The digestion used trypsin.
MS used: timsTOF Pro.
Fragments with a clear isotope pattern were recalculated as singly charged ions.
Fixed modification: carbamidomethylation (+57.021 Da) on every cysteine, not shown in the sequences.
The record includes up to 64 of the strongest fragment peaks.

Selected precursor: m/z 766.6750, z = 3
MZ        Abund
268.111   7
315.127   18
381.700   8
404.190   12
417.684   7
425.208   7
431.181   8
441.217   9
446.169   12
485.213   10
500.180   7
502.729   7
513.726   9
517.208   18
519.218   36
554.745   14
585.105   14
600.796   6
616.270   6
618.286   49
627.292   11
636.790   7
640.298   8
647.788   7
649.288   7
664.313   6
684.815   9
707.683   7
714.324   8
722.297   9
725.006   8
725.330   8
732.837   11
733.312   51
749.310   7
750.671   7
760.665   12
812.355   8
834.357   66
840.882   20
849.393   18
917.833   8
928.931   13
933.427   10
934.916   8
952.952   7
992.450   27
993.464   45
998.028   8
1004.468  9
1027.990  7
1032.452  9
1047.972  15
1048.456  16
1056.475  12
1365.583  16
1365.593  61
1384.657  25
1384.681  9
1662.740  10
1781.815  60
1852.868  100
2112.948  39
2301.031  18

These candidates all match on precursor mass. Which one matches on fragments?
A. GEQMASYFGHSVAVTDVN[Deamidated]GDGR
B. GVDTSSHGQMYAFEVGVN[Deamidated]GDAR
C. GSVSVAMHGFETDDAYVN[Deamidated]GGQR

Answer: A (GEQMASYFGHSVAVTDVN[Deamidated]GDGR). Compare the matched b and y ions: 22 for A, 0 for B and 2 for C.

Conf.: almost certain
Annotation:
m/z 1852.868: y18
m/z 834.357: y8
m/z 1365.593: b13
m/z 1781.815: y17
m/z 733.312: y7
m/z 618.286: y6
m/z 519.218: y5
m/z 992.450: y19^2
m/z 1384.657: y14
m/z 840.882: b16^2
m/z 315.127: b3
m/z 517.208: b5
m/z 1047.972: y20-NH3^2
m/z 1056.475: y20^2
m/z 446.169: b4
m/z 760.665: p-H2O^3
m/z 404.190: y4
m/z 732.837: b14^2
m/z 933.427: y9
m/z 1662.740: b16-H2O
m/z 1004.468: y10
m/z 431.181: int(TDVN[Deamidated])
m/z 502.729: y10^2
m/z 417.684: y8^2
m/z 500.180: b5-NH3
m/z 647.788: b12^2
m/z 664.313: y13^2